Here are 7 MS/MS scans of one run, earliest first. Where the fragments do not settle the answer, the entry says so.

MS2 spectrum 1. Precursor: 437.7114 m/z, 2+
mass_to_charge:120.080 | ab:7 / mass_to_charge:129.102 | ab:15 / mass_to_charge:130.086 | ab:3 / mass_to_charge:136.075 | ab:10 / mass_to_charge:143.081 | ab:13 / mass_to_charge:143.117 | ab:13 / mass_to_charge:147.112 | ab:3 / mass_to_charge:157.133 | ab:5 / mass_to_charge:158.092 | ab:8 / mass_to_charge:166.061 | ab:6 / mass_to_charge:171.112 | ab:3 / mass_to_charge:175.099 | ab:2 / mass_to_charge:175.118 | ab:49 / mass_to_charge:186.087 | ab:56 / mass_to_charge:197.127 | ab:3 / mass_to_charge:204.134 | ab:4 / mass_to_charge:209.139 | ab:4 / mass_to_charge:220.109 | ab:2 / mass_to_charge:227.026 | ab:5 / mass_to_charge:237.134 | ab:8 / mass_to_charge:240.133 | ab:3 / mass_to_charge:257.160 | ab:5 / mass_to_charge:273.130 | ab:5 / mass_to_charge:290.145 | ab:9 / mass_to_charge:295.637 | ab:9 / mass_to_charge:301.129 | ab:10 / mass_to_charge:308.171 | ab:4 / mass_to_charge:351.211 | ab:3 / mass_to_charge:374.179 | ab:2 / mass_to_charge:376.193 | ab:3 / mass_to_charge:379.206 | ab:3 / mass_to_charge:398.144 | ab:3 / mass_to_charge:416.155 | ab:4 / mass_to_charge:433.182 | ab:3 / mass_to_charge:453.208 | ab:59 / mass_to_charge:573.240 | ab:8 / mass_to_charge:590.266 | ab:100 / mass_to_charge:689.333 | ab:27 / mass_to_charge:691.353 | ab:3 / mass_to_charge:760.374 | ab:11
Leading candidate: (carb)-AAVHYDR [90%]
Modified residues: carbamylation on the N-terminus; Elemental formula: C37H55N13O12; Monoisotopic mass: 873.4093 Da; Matched intensity: 81%; Measured neutral mass: 873.408 Da; Order not shown by the fragments: none
Fragment assignments: imm(Y) (136.075) | int AV-CO (143.117) | a(2) (158.092) | int AV (171.112) | y(1) (175.118) | b(2) (186.087) | int VH-CO (209.139) | int VH (237.134) | a(3) (257.160) | y(2) (290.145) | y(4)²⁺ (295.637) | int HY (301.129) | int AVH (308.171) | int HYD (416.155) | y(3) (453.208) | y(4)-NH3 (573.240) | y(4) (590.266) | y(5) (689.333) | y(6) (760.374)

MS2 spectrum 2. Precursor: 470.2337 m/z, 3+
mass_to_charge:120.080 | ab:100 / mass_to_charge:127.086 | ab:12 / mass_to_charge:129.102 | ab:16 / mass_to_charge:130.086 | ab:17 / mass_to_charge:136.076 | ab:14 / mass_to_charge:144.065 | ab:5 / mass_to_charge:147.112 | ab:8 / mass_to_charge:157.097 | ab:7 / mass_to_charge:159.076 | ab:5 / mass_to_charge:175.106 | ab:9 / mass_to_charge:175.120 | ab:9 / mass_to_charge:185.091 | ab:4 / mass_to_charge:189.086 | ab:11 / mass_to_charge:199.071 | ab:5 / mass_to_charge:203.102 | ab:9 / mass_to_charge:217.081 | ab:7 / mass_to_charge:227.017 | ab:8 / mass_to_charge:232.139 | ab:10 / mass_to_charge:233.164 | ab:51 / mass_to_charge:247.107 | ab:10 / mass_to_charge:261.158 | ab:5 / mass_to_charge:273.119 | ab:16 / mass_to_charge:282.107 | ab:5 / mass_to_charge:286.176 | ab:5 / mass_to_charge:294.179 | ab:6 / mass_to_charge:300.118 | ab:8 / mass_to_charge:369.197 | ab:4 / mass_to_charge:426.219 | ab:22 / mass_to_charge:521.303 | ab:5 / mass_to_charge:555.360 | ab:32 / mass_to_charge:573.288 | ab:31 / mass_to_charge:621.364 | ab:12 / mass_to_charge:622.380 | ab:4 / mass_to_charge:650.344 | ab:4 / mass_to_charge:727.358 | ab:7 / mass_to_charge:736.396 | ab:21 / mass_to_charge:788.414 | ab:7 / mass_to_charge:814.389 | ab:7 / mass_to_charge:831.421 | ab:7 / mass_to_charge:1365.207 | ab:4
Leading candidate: FIDTTSK(carb)FGHGR [80%] / (carb)-FIDTTSKFGHGR [5%]
Measured neutral mass: 1407.679 Da
Fragment assignments for the first candidate: imm(F) (120.080) | int TT-CO (175.106) | y(1) (175.120) | int TT-H2O (185.091) | int TS (189.086) | int DT-H2O (199.071) | int TT (203.102) | int DT (217.081) | y(2) (232.139) | a(2) (233.164) | b(2) (261.158) | y(3) (369.197) | y(4) (426.219) | y(5) (573.288) | y(6)-NH3 (727.358) | y(7)-NH3 (814.389) | y(7) (831.421)

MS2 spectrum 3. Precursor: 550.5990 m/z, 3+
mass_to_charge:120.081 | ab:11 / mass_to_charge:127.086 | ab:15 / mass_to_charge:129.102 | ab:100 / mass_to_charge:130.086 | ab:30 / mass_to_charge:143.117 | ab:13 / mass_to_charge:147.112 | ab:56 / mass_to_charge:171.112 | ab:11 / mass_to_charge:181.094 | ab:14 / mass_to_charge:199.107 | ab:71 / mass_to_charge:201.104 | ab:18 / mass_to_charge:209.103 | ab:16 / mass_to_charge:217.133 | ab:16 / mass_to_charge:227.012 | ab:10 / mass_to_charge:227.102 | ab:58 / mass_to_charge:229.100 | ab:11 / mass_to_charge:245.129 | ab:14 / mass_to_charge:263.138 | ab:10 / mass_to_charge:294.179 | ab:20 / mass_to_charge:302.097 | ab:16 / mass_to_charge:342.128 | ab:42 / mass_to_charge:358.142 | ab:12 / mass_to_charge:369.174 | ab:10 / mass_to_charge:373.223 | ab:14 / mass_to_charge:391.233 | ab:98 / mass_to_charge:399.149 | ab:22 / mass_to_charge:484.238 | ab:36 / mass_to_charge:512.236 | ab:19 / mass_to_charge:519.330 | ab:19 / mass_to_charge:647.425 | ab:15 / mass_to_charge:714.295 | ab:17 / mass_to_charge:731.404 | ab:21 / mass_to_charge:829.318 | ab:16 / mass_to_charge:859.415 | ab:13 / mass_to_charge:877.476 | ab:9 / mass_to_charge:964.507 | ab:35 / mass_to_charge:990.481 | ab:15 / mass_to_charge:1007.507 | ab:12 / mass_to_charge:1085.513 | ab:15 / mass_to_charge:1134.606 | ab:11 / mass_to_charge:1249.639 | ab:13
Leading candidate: unidentified
Measured neutral mass: 1648.775 Da

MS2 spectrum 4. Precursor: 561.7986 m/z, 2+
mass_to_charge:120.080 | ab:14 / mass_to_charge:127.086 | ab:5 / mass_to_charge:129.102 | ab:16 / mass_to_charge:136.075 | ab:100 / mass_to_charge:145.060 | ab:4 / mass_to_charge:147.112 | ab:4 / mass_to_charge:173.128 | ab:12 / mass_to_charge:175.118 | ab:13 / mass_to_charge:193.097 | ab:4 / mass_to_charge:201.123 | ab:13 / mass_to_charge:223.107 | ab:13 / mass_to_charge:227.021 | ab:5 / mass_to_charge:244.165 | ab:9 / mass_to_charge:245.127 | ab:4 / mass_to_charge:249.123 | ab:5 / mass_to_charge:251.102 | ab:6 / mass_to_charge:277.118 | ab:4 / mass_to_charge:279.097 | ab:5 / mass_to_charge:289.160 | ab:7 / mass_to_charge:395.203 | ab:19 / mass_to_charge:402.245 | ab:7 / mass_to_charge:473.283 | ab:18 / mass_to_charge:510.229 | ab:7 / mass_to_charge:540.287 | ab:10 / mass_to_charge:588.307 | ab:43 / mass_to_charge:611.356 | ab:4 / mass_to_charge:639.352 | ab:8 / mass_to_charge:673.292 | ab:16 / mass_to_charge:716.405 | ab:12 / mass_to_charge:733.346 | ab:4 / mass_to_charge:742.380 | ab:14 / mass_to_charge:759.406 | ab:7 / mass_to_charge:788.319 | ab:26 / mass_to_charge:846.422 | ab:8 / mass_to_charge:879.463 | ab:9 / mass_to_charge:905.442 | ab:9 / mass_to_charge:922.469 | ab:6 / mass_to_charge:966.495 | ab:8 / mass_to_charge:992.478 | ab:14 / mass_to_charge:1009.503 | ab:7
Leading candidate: ISYK(carb)DAINR [90%]
Modified residues: carbamylation on K4; Elemental formula: C48H79N15O16; Monoisotopic mass: 1121.5829 Da; Matched intensity: 58%; Measured neutral mass: 1121.583 Da; Order not shown by the fragments: none
Fragment assignments: imm(Y) (136.075) | a(2) (173.128) | y(1) (175.118) | b(2) (201.123) | int SY-CO (223.107) | int SY (251.102) | y(2) (289.160) | y(3) (402.245) | y(4) (473.283) | y(5) (588.307) | y(6)-NH3 (742.380) | y(6) (759.406) | y(7)-NH3 (905.442) | y(7) (922.469) | y(8)-NH3 (992.478) | y(8) (1009.503)

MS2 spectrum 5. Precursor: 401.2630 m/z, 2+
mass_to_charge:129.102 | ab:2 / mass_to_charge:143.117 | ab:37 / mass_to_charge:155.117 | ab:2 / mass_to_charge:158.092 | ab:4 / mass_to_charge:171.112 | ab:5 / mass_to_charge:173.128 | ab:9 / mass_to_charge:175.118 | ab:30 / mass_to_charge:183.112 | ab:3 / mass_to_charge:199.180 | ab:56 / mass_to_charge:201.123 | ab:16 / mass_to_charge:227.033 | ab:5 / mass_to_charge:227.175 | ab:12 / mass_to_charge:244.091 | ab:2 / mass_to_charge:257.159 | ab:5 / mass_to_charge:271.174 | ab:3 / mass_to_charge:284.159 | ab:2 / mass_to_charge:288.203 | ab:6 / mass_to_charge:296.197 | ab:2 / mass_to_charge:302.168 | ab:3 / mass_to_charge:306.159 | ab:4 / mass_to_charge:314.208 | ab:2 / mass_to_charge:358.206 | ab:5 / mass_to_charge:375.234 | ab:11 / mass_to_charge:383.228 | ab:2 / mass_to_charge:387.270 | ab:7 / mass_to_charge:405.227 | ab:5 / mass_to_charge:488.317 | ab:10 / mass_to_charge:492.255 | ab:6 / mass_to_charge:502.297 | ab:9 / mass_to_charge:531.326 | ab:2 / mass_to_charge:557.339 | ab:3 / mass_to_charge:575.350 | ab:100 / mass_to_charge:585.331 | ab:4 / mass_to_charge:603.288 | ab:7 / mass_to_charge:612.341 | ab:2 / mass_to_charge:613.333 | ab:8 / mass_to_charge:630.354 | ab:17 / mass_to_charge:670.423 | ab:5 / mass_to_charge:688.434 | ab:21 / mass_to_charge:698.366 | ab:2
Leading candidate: LLSITVR [80%]
Measured neutral mass: 800.511 Da
Fragment assignments: y(1)-NH3 (158.092) | int LS-CO (173.128) | y(1) (175.118) | int LS-H2O (183.112) | a(2) (199.180) | int LS (201.123) | b(2) (227.175) | y(2)-NH3 (257.159) | int SIT-H2O (284.159) | b(3)-H2O (296.197) | int SIT (302.168) | b(3) (314.208) | y(3)-NH3 (358.206) | y(3) (375.234) | y(4) (488.317) | y(5)-H2O (557.339) | y(5) (575.350) | y(6)-H2O (670.423) | y(6) (688.434)

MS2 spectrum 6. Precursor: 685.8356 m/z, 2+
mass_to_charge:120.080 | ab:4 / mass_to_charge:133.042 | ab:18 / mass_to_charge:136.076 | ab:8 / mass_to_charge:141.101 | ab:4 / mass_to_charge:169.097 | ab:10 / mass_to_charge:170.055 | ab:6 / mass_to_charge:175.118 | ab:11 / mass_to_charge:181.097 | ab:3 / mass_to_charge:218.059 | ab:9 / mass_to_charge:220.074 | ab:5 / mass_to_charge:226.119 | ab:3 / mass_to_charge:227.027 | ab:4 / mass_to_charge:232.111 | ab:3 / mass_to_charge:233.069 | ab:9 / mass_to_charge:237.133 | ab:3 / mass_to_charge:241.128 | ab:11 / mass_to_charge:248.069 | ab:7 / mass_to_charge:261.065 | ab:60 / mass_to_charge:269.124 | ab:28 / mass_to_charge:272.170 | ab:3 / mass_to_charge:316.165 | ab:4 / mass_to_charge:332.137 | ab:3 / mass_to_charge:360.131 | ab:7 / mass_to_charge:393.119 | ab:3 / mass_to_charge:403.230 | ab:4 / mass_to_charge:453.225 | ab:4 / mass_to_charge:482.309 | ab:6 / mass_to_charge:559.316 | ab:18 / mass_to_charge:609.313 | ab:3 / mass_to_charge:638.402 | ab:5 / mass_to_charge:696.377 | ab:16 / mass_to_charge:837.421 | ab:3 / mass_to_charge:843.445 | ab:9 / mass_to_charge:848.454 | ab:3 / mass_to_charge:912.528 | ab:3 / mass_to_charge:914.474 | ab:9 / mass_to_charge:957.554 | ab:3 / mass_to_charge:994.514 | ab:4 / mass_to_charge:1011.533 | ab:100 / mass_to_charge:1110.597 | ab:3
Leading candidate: (carb)-GC(cam)VPAFHGVVER [85%]
Modified residues: carbamylation on the N-terminus and carbamidomethylation on C2; Elemental formula: C59H91N19O17S; Monoisotopic mass: 1369.6561 Da; Matched intensity: 72%; Measured neutral mass: 1369.657 Da; Order not shown by the fragments: G1-C2, G8-V9, V10-E11
Fragment assignments: imm(F) (120.080) | imm(C(cam)) (133.042) | int PA-CO (141.101) | int PA (169.097) | y(1) (175.118) | a(2) (233.069) | b(2) (261.065) | int PAF (316.165) | a(3) (332.137) | b(3) (360.131) | y(3) (403.230) | int PAFH (453.225) | y(5) (559.316) | int PAFHGV (609.313) | y(6) (696.377) | y(7) (843.445) | y(8) (914.474) | y(9)-NH3 (994.514) | y(9) (1011.533) | y(10) (1110.597)

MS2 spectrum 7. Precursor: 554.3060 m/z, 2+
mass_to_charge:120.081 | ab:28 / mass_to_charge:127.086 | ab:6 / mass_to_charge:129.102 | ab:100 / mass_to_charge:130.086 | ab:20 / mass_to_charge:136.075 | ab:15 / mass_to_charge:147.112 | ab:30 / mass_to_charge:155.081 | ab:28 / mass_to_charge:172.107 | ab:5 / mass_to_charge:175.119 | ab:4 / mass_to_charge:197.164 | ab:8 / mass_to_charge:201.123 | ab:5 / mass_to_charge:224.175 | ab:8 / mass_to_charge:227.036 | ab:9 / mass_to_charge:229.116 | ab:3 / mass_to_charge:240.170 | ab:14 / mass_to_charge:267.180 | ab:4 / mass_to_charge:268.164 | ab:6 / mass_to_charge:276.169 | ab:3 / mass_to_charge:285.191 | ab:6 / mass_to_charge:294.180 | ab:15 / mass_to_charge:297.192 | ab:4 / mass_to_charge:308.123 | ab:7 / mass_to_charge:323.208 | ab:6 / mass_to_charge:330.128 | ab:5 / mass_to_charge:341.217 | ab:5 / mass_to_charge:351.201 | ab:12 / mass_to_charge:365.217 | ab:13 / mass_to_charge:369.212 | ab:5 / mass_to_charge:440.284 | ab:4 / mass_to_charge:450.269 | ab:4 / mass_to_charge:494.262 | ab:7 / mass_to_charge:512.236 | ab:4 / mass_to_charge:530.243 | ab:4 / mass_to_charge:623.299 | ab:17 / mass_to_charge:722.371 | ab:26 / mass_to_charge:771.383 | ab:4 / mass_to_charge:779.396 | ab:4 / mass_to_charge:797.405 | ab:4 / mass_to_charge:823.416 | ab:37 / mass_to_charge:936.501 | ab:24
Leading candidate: (carb)-KLTVEEAFK [90%]
Modified residues: carbamylation on the N-terminus; Elemental formula: C50H82N12O16; Monoisotopic mass: 1106.5972 Da; Matched intensity: 71%; Measured neutral mass: 1106.597 Da; Order not shown by the fragments: none
Fragment assignments: imm(F) (120.081) | y(1)-H2O (129.102) | y(1)-NH3 (130.086) | y(1) (147.112) | b(1) (172.107) | int TV (201.123) | int VE (229.116) | b(2)-H2O (267.180) | b(2)-NH3 (268.164) | y(2)-H2O (276.169) | b(2) (285.191) | y(2) (294.180) | int EEA (330.128) | y(3) (365.217) | b(3)-NH3 (369.212) | y(4) (494.262) | y(5) (623.299) | y(6) (722.371) | b(7)-NH3 (797.405) | y(7) (823.416) | y(8) (936.501)

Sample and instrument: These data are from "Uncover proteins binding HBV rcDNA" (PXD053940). Organism: Homo sapiens. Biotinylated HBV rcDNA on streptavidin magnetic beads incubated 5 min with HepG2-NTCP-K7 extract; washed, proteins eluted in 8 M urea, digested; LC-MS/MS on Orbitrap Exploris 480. Sample details: strain: HepG2-NTCP-K7; material: cell extract; time: 5 min; extract: streptavidin bead pull-down, urea elution. Proteins were cut into peptides with trypsin. Instrument: Orbitrap Exploris 480 (fragmentation by HCD).